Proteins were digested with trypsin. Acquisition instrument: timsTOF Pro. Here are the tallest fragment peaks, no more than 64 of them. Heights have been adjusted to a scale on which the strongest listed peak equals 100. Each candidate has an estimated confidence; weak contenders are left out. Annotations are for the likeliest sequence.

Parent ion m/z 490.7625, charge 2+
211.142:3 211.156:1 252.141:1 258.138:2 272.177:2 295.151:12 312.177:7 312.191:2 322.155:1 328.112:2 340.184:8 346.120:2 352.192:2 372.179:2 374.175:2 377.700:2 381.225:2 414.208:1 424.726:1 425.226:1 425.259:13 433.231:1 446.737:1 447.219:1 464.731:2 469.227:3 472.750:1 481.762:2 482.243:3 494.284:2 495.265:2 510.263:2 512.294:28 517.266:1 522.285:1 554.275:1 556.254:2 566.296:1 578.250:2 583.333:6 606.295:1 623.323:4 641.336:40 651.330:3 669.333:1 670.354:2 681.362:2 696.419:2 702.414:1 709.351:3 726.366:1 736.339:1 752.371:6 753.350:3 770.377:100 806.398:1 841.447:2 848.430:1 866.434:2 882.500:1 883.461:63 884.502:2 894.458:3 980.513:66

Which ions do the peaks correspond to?
b2 at 211.142, y2-NH3 at 295.151, y2 at 312.177, a3 at 312.191, int EES-H2O at 328.112, b3 at 340.184, int EES at 346.120, y3 at 425.259, y7-H2O++ at 433.231, b4 at 469.227, precursor-H2O++ at 481.762, precursor-NH3++ at 482.243, y4-H2O at 494.284, y4-NH3 at 495.265, y4 at 512.294, b5 at 556.254, y5-H2O at 623.323, y5 at 641.336, b6-H2O at 651.330, b6 at 669.333, y6-H2O at 752.371, y6-NH3 at 753.350, y6 at 770.377, b7 at 806.398, y7-NH3 at 866.434, y7 at 883.461, precursor at 980.513

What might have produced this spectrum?
  PLEESLHR - almost certain